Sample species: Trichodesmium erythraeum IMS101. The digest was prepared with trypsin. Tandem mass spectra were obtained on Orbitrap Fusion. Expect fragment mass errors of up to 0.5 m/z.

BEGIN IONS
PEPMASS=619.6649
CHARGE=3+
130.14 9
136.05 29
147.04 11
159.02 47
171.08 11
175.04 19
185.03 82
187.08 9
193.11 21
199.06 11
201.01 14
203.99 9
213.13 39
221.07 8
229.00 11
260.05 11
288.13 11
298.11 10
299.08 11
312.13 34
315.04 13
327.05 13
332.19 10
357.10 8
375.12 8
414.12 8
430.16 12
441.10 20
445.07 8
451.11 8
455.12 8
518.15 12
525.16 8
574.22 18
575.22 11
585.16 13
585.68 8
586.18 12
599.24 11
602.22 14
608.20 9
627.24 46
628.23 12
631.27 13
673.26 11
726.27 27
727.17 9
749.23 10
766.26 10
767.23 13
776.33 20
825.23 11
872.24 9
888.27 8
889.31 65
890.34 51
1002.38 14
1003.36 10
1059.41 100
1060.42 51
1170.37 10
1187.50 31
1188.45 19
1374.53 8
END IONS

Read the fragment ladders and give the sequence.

Neutral precursor mass: 1855.973 Da, from m/z 619.6649 at charge 3+.

y series, read from the C-terminus, starting from water plus a proton (19.018):
y1 175.04: +156.02 = R
y2 312.13: +137.09 = H
y3 441.10: +128.97 = E
y4 627.24: +186.14 = W
y5 726.27: +99.03 = V
y6 889.31: +163.04 = Y
y7 1002.38: +113.07 = L/I
y8 1059.41: +57.03 = G
y9 1187.50: +128.09 = K/Q
From the final y ion to the whole peptide (MH+): 669.48 = a gap, not read here

Partial sequence: <gap 669.48>(K/Q)GLYVWEHR. Any L could be I.

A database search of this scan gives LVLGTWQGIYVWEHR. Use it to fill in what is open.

669.48 = LVLGTW (calculated 669.385)
Whole peptide: calculated 1855.973 Da, measured 1855.973.

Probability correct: 99%
What each peak is: 136.05 [immonium Y]; 159.02 [immonium W]; 175.04 [y1]; 185.03 [a2]; 213.13 [b2]; 221.07 [y3^2]; 298.11 [a3]; 312.13 [y2]; 441.10 [y3]; 585.16 [y9-H2O^2]; 627.24 [y4]; 628.23 [y4+i]; 726.27 [y5]; 727.17 [y5+i]; 766.26 [y12^2]; 872.24 [y14^2 or y6-NH3]; 889.31 [y6]; 1002.38 [y7]; 1003.36 [y7+i]; 1059.41 [y8]; 1060.42 [y8+i]; 1187.50 [y9]; 1188.45 [y9+i]